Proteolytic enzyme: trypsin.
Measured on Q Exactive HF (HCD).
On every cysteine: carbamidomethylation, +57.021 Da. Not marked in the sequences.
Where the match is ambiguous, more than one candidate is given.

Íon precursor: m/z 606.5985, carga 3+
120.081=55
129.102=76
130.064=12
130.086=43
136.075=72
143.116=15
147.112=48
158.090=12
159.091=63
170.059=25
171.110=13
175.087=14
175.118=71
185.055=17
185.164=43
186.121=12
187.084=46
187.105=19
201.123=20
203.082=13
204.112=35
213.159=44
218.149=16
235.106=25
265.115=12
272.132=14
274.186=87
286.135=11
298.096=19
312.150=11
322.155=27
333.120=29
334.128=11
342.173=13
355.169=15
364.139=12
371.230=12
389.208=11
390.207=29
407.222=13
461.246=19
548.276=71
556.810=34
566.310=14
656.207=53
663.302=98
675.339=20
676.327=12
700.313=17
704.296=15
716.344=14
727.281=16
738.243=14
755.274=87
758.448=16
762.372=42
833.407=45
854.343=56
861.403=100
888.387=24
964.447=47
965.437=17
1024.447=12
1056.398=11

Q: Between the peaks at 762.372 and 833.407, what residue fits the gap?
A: Observed difference: 71.035. Matching residue: alanine (A). Residue mass: 71.037.

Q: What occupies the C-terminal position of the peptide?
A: Residue: arginine (R).

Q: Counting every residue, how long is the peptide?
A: The peptide is 16 residues long.

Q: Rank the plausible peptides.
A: CHEDNVVMAVDSATNR
ID confidence: near certain
Next best: n/a

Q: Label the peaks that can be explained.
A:
mz,ion
175.118,y1+
390.207,y3+
461.246,y4+
548.276,y5+
663.302,y6+
762.372,y7+
833.407,y8+
964.447,y9+
298.096,b2+
656.207,b5+
755.274,b6+
854.343,b7+
158.090,y1-NH3+
272.132,y2-NH3+
738.243,b6-NH3+
727.281,a6+